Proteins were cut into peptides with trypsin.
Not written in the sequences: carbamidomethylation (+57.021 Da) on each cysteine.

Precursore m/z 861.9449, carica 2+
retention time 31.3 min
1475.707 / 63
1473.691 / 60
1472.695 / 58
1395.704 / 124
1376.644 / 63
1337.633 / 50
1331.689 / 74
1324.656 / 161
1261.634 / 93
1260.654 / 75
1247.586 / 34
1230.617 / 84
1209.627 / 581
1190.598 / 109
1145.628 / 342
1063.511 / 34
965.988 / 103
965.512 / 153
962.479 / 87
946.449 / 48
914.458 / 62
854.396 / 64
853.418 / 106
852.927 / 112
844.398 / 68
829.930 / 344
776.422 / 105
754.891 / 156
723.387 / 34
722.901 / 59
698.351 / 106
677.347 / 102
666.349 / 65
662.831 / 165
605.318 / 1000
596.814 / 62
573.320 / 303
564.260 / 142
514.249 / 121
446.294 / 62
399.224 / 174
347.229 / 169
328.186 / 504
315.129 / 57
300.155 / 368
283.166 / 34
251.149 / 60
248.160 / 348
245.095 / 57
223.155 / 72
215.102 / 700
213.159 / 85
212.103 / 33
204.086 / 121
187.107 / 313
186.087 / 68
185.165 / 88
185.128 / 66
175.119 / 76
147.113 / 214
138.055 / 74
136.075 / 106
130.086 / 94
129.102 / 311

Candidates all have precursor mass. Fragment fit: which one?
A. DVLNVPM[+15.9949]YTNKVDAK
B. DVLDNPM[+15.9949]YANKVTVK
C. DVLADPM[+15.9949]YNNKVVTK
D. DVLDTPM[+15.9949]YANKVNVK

Candidate C: DVLADPM[+15.9949]YNNKVVTK. In terms of matched b and y ions, the counts are 6 for A, 9 for B, 16 for C and 6 for D.

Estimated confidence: fairly confident
Interpreted peaks:
605.32  y10 2+
215.10  b2
1209.63  y10
328.19  b3
300.16  int. LAD
248.16  y2
1145.63  y10-CH4SO
187.11  a2
129.10  y1-H2O
573.32  y10-CH4SO 2+
147.11  y1
399.22  b4
347.23  y3
662.83  y11 2+
1324.66  y11
754.89  y13 2+
514.25  b5
852.93  precursor-H2O 2+
136.08  imm. Y
853.42  precursor-NH3 2+
698.35  y12 2+
130.09  y1-NH3
185.17  int. VL-CO
213.16  int. VL
1260.65  y11-CH4SO
1331.69  y12-CH4SO
185.13  int. LA
666.35  y12-CH4SO 2+
1475.71  b13
1376.64  b12
446.29  y4
245.10  int. PM[+15.9949]